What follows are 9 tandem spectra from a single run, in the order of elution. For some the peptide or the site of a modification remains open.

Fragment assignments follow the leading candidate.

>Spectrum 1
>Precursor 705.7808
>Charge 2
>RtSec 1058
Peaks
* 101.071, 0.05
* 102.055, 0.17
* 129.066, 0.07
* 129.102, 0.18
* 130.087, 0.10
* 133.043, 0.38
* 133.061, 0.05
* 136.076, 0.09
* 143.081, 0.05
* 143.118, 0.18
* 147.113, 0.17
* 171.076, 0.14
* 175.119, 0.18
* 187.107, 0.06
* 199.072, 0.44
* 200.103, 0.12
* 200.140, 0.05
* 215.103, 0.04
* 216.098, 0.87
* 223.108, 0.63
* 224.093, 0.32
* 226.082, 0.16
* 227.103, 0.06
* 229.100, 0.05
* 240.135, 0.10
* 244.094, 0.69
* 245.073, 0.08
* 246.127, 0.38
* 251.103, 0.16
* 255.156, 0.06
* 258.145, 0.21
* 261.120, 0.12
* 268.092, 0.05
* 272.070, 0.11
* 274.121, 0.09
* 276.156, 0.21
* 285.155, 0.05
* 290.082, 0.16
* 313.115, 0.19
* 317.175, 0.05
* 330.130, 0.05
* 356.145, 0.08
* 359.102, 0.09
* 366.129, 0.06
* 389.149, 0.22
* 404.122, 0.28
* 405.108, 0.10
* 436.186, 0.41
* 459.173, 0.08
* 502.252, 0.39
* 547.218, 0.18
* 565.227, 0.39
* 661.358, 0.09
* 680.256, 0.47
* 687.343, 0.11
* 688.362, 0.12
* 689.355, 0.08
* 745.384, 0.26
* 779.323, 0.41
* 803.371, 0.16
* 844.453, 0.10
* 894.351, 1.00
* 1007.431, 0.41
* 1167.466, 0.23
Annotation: 102.055 (imm(E)); 129.102 (y1-H2O); 130.087 (y1-NH3); 133.043 (imm(C(cam))); 147.113 (y1); 187.107 (int(DV-CO)); 215.103 (int(DV)); 216.098 (a2); 226.082 (b2-H2O); 244.094 (b2); 246.127 (int(C(+57.02)I-CO)); 258.145 (y2-H2O); 272.070 (int(EC(+57.02)-H2O)); 274.121 (int(C(+57.02)I)); 276.156 (y2); 290.082 (int(EC(+57.02))); 330.130 (int(DVD)); 389.149 (int(C(+57.02)ID)); 404.122 (b3); 405.108 (int(DEC(+57.02))); 436.186 (y3); 459.173 (int(DVDE)); 547.218 (y4-H2O); 565.227 (y4); 680.256 (y5); 779.323 (y6); 894.351 (y7); 1007.431 (y8); 1167.466 (y9)
Top hit: (+57.02)-GEC(+57.02)IDVDEC(+57.02)EK
Confidence in the match: 65%
Other contenders: GE(+57.02)C(+57.02)IDVDEC(+57.02)EK (5%)
Too few site-determining ions to place the modification firmly.
Precursor neutral mass: 1409.547 Da

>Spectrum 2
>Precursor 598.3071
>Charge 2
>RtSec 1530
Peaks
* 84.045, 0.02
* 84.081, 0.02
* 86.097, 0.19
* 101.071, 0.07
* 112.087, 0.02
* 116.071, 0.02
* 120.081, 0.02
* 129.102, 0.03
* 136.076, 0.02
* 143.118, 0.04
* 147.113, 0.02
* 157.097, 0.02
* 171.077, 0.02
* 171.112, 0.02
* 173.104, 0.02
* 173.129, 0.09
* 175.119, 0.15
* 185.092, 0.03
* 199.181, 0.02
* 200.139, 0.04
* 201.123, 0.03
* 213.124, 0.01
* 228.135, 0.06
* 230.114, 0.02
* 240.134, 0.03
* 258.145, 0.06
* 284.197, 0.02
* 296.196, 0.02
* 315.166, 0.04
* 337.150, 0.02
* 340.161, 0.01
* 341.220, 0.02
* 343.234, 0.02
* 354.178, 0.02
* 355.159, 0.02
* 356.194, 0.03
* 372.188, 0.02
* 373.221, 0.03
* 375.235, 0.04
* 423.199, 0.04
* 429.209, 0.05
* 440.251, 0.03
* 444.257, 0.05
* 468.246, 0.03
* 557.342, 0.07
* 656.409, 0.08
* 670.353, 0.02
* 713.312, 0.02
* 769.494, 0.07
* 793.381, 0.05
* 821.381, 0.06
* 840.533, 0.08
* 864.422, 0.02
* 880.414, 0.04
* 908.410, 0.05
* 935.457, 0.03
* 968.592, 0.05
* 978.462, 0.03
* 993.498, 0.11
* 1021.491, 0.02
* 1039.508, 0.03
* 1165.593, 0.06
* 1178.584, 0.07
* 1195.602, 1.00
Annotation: 84.045 (imm(Q-NH3)); 86.097 (imm(L/I)); 101.071 (imm(Q)); 112.087 (imm(R-NH3)); 173.129 (a2); 175.119 (y1); 201.123 (b2); 315.166 (b3); 356.194 (int(NQI)); 375.235 (y3); 429.209 (b4); 670.353 (b6); 793.381 (a7); 821.381 (b7); 864.422 (y7-NH3); 880.414 (a8); 908.410 (b8); 978.462 (y8-NH3); 993.498 (a9); 1021.491 (b9); 1195.602 (prec)
Top hit: SLNNQIESIR plus a sodium ion in place of a proton (+21.982 Da), site not determined
Confidence in the match: 90%
Precursor neutral mass: 1194.600 Da

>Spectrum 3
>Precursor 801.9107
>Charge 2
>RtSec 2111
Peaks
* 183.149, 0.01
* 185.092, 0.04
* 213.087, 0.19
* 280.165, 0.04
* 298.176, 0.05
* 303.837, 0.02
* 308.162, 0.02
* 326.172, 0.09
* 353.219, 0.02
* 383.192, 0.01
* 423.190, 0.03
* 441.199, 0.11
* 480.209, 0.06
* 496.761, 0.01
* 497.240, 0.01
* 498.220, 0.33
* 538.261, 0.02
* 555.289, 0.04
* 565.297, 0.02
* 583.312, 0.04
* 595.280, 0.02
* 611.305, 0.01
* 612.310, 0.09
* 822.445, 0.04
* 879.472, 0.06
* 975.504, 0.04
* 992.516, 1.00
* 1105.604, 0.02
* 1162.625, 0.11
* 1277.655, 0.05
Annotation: 185.092 (a2); 213.087 (b2); 383.192 (b4); 480.209 (b5-H2O); 496.761 (y8²⁺); 498.220 (b5); 583.312 (a6); 611.305 (b6); 975.504 (y8-NH3); 992.516 (y8); 1105.604 (y9)
Top hit: DPVADLLDKWGAFR
Confidence in the match: 45%
Precursor neutral mass: 1601.807 Da

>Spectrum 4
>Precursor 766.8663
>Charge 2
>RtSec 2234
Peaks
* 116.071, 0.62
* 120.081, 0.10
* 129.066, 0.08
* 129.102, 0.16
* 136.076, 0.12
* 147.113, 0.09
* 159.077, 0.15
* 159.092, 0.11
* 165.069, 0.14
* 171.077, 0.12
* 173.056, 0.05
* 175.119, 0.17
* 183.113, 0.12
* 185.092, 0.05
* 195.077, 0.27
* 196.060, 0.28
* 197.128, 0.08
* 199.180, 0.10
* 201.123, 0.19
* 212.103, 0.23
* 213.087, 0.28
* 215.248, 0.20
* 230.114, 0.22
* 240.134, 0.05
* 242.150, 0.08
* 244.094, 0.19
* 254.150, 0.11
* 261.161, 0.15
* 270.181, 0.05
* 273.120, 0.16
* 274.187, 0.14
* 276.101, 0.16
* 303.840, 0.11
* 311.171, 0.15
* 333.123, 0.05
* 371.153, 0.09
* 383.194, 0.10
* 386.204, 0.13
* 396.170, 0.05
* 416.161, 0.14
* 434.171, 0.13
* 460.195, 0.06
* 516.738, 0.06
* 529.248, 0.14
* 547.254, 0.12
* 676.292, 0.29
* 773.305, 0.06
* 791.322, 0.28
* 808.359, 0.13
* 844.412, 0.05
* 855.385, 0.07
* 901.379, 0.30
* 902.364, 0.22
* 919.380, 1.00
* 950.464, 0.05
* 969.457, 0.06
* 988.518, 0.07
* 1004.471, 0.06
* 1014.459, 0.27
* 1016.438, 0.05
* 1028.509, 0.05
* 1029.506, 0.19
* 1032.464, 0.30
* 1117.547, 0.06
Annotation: 116.071 (y1); 159.077 (int(GT)); 183.113 (int(IS-H2O)); 201.123 (int(IS)); 212.103 (y2-H2O); 213.087 (y2-NH3); 230.114 (y2); 242.150 (int(QI)); 244.094 (int(DQ)); 273.120 (int(SAN)); 276.101 (b2); 333.123 (b3); 371.153 (y4-NH3); 386.204 (int(ISAN)); 416.161 (b4-H2O); 434.171 (b4); 529.248 (b5-H2O); 547.254 (b5); 676.292 (b6); 773.305 (b7-H2O); 791.322 (b7); 855.385 (b8-CH4SO); 901.379 (b8-H2O); 902.364 (b8-NH3); 919.380 (b8); 969.457 (y9-NH3); 1004.471 (a9); 1014.459 (b9-H2O); 1032.464 (b9)
Top hit: M(+15.99)QGTLEDQIISANP
Confidence in the match: 99%
Modified residues: oxidation on M1
Chemical formula: C63H105N17O25S
Monoisotopic mass: 1531.7188 Da
Precursor mass error: -0.5 ppm
Cleavages seen: 10 of 13
Precursor neutral mass: 1531.718 Da

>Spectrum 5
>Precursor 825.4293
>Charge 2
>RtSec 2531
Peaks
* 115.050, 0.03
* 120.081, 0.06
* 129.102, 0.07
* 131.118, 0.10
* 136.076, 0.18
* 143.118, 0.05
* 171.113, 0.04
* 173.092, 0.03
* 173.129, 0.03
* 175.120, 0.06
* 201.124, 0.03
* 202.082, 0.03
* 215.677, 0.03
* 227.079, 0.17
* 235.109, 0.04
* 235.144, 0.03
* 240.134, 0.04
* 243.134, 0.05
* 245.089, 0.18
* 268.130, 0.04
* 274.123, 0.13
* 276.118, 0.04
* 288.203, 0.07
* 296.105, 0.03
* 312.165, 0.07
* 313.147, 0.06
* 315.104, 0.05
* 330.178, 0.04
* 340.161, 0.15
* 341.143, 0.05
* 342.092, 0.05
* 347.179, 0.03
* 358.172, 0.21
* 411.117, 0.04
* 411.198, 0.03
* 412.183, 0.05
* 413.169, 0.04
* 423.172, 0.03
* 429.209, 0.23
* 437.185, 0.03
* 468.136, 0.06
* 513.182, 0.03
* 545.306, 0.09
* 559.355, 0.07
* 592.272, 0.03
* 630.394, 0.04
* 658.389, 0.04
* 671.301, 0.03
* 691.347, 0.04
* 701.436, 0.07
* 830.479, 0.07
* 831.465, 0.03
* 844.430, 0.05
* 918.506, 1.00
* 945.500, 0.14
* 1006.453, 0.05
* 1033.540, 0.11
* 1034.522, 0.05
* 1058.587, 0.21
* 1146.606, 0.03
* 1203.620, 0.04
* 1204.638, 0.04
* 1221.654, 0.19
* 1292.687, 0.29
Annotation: 129.102 (y1-H2O); 136.076 (imm(Y)); 173.129 (int(SI-CO)); 201.124 (int(SI)); 227.079 (b2-H2O); 235.109 (int(AY)); 245.089 (b2); 330.178 (a3); 340.161 (b3-H2O); 341.143 (b3-NH3); 358.172 (b3); 411.198 (b4-H2O); 412.183 (b4-NH3); 429.209 (b4); 559.355 (y5); 592.272 (b5); 630.394 (y6); 701.436 (y7); 830.479 (y8); 945.500 (y9); 1058.587 (y10); 1204.638 (y11-NH3); 1221.654 (y11); 1292.687 (y12)
Top hit: (+43.01)-NSIAYLDEAAGNLKK
Confidence in the match: 80%
Precursor neutral mass: 1648.844 Da

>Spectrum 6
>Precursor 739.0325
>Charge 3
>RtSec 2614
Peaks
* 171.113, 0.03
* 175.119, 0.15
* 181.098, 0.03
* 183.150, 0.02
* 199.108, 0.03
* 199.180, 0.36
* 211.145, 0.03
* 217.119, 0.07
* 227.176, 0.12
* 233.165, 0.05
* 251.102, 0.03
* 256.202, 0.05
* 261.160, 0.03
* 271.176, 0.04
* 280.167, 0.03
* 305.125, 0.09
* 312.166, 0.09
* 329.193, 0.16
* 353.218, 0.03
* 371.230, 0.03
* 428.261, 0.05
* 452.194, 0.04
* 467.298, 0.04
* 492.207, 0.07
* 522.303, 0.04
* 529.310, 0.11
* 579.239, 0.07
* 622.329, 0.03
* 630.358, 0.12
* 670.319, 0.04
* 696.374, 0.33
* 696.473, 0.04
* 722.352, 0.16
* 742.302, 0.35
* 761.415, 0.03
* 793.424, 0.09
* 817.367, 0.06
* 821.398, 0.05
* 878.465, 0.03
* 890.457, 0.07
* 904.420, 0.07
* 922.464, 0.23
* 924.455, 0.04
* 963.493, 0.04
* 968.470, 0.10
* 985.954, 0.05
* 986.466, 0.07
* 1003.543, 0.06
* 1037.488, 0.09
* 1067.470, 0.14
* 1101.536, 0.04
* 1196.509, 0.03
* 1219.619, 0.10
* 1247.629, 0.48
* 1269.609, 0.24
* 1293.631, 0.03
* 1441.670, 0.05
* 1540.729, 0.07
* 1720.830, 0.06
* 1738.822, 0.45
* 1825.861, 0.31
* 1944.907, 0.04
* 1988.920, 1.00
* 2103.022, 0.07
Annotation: 171.113 (int(PT-CO)); 175.119 (y1); 181.098 (int(PT-H2O)); 183.150 (int(PI-CO)); 199.108 (int(PT)); 199.180 (a2); 211.145 (int(PI)); 227.176 (b2); 251.102 (int(YS)); 312.166 (y3-NH3); 329.193 (y3); 428.261 (y4); 492.207 (int(PTVGD(+21.98))); 529.310 (y5); 630.358 (y6); 793.424 (y7); 821.398 (y15²⁺); 904.420 (y17-H2O²⁺); 922.464 (y8); 968.470 (b9); 985.954 (y18-H2O²⁺); 1037.488 (y9); 1247.629 (y11); 1293.631 (b12); 1441.670 (y13); 1540.729 (y14); 1720.830 (y16-H2O); 1738.822 (y16); 1825.861 (y17); 1988.920 (y18)
Top hit: IIYSPTVGDPIDEYTTVPGR, carrying a sodium ion in place of a proton (+21.982 Da) at an undetermined site
Confidence in the match: 90%
Precursor neutral mass: 2214.076 Da

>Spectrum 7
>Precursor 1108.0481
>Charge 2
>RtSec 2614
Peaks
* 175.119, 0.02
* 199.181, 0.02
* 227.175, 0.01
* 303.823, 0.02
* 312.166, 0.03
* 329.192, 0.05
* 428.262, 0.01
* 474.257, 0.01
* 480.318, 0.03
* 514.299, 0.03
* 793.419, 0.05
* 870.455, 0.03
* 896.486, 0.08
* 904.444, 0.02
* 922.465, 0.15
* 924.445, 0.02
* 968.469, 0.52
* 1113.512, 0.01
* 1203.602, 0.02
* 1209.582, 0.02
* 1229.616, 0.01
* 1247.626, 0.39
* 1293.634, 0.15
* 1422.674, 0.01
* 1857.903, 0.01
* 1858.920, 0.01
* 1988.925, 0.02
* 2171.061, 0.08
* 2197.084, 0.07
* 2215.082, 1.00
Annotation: 175.119 (y1); 199.181 (a2); 227.175 (b2); 312.166 (y3-NH3); 329.192 (y3); 428.262 (y4); 793.419 (y7); 904.444 (y8-H2O); 922.465 (y8); 968.469 (b9); 1229.616 (y11-H2O); 1247.626 (y11); 1293.634 (b12); 1422.674 (b13); 1988.925 (y18); 2215.082 (prec)
Top hit: IIYSPTVGDPIDEYTTVPGR + a sodium ion in place of a proton (+21.982 Da) (site open)
Confidence in the match: 40%
Precursor neutral mass: 2214.082 Da

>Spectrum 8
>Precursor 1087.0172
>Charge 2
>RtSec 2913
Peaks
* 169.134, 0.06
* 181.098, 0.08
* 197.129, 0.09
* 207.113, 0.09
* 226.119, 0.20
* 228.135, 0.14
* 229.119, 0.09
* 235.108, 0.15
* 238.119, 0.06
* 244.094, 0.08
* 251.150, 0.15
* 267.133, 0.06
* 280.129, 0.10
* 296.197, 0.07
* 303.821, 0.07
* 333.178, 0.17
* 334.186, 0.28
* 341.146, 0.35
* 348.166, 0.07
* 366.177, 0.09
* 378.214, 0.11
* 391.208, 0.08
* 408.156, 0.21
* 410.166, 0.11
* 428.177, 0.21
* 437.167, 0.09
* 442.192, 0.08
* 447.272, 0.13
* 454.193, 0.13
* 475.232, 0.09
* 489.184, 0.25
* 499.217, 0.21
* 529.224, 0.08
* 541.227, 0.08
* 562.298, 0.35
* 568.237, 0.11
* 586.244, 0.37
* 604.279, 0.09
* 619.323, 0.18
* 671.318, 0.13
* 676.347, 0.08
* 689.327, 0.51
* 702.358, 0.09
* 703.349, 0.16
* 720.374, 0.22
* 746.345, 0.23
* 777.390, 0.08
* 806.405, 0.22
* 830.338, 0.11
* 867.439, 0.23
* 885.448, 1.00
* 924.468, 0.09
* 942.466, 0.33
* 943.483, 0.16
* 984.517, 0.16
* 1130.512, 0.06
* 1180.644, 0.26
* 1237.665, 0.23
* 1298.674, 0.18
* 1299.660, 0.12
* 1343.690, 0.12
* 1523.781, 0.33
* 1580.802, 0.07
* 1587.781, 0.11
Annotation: 228.135 (a2); 238.119 (b2-H2O); 267.133 (y2); 296.197 (int(PVV)); 334.186 (int(PVH)); 341.146 (int(PQD)); 366.177 (b3-H2O); 428.177 (int(PQDS)); 447.272 (int(PVHL)); 499.217 (b4); 562.298 (int(PVHLD)); 568.237 (b5-H2O); 586.244 (b5); 604.279 (int(PM(+15.99)YPV)); 619.323 (int(PVHLDG)); 671.318 (y6-H2O); 689.327 (y6); 703.349 (int(PM(+15.99)YPVV)); 830.338 (b7); 867.439 (y8-H2O); 885.448 (y8); 984.517 (y9); 1180.644 (y11); 1343.690 (y12); 1587.781 (y14)
Top hit: (+57.02)-TPQDSPM(+15.99)YPVVPVHLDGTF
Confidence in the match: 25%
Other contenders: (+57.02)-TPQDSP(+15.99)MYPVVPVHLDGTF (10%)
Too few site-determining ions to place the modification firmly.
Precursor neutral mass: 2172.020 Da

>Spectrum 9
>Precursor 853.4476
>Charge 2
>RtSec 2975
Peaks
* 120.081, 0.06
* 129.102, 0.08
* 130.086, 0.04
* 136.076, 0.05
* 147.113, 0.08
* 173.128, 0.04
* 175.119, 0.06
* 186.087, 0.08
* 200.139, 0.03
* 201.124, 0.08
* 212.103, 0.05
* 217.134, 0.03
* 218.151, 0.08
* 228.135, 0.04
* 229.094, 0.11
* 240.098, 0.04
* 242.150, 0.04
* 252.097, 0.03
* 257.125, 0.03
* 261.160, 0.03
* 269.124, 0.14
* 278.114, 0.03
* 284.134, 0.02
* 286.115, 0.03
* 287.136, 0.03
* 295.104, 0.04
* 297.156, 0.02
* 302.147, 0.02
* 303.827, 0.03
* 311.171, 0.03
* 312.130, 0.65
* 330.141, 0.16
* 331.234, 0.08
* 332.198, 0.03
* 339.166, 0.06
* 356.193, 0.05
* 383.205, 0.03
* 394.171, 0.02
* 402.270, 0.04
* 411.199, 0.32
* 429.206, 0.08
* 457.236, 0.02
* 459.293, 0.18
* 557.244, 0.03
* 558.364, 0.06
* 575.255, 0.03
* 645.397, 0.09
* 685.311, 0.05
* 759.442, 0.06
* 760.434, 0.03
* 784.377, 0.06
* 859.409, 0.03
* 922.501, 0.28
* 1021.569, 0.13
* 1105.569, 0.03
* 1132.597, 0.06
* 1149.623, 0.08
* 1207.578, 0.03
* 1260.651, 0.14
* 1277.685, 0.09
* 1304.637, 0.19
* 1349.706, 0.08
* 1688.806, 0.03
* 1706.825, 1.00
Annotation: 129.102 (y1-H2O); 130.086 (y1-NH3); 136.076 (imm(Y)); 147.113 (y1); 200.139 (y2-H2O); 201.124 (y2-NH3); 218.151 (y2); 228.135 (int(VQ)); 229.094 (b2); 242.150 (int(GAL)); 257.125 (int(QQ)); 278.114 (int(YN)); 302.147 (a3); 312.130 (b3-H2O); 330.141 (b3); 331.234 (y3); 356.193 (int(VQQ)); 402.270 (y4); 411.199 (b4-H2O); 429.206 (b4); 459.293 (y5); 558.364 (y6); 645.397 (y7); 759.442 (y8); 922.501 (y9); 1021.569 (y10); 1132.597 (y11-NH3); 1149.623 (y11); 1260.651 (y12-NH3); 1277.685 (y12); 1304.637 (b12)
Top hit: (+43.01)-GQTVQQVYNSVGALAK
Confidence in the match: 90%
Modified residues: carbamylation on the N-terminus
Chemical formula: C73H120N22O25
Monoisotopic mass: 1704.8795 Da
Precursor mass error: +0.7 ppm
Cleavages seen: 14 of 15
Precursor neutral mass: 1704.881 Da

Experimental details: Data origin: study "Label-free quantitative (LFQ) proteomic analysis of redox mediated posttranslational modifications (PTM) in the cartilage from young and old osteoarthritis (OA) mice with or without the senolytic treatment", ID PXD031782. Sample origin: Mus musculus. The study asks whether intra-articular senolytic treatment (UBX0101, a p53/MDM2 interaction inhibitor) changes oxidative post-translational modifications (advanced glycation and lipoxidation end products) and protein abundance in knee joint cartilage of young and aged mice with surgically induced osteoarthritis. Young (10 week) and aged (19 month) male mice received anterior cruciate ligament transection and then vehicle or UBX0101 injections, and cartilage proteins were analysed by label-free proteomics. Experimental condition: strain: C57BL/6; material: knee joint cartilage; health: osteoarthritis (anterior cruciate ligament transection). The proteins underwent trypsin digestion. Run on Q Exactive HF.